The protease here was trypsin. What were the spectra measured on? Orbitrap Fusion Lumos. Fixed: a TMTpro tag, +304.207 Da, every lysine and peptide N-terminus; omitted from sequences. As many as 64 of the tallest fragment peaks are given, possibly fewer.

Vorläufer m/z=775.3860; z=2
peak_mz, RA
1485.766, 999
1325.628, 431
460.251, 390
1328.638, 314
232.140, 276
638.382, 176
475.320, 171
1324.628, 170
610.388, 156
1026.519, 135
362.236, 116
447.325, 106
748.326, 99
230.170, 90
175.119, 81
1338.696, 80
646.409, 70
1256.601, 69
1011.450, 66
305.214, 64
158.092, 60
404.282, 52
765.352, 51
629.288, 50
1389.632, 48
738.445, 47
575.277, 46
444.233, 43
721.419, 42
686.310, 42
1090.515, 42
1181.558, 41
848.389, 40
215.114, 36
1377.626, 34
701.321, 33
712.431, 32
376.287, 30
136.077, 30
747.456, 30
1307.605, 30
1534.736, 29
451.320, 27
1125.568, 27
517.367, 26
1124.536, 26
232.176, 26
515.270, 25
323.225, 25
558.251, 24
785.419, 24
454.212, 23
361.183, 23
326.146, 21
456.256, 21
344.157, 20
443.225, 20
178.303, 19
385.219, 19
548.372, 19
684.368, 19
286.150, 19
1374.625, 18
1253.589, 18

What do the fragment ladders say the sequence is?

The neutral mass of the precursor (m/z 775.3860, 2+) is 1548.757 Da.

y series, read from the C-terminus, beginning at water plus a proton (19.018):
y1 175.119: +156.101 = R
y2 232.140: +57.021 = G
y3 361.183: +129.043 = E
y4 460.251: +99.068 = V
y5 575.277: +115.026 = D
y6 765.352: +190.075 = W(+3.99)
Last y ion to MH+: 784.41 = a stretch of undetermined residues

Take a proton (1.007) as the start and read the b series from the N-terminus:
b1 362.236: +361.229 = G with the terminal +304.21
b2 475.320: +113.084 = L/I
b3 638.382: +163.062 = Y
b4 785.419: +147.037 = M(+15.99)
b? 1090.515: +305.096 = a stretch of undetermined residues

With a calculated mass of 1548.757 Da, GIYM[+15.9949]W[+3.9949]DVEGR is the matched peptide. The steps do not tell L from I, so the letters chosen there are not shown by the ladders.

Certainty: 90%
Peak identities: 175.119 y1 | 232.140 y2 | 361.183 y3 | 460.251 y4 | 575.277 y5 | 765.352 y6 | 362.236 b1 | 475.320 b2 | 638.382 b3 | 785.419 b4 | 1090.515 b6 | 158.092 y1-NH3 | 215.114 y2-NH3 | 344.157 y3-NH3 | 443.225 y4-NH3 | 558.251 y5-NH3 | 748.326 y6-NH3 | 848.389 y7-CH4SO | 1011.450 y8-CH4SO | 1124.536 y9-CH4SO | 721.419 b4-CH4SO | 1026.519 b6-CH4SO | 447.325 a2 | 610.388 a3 | 136.077 immonium Y | 305.214 tag ion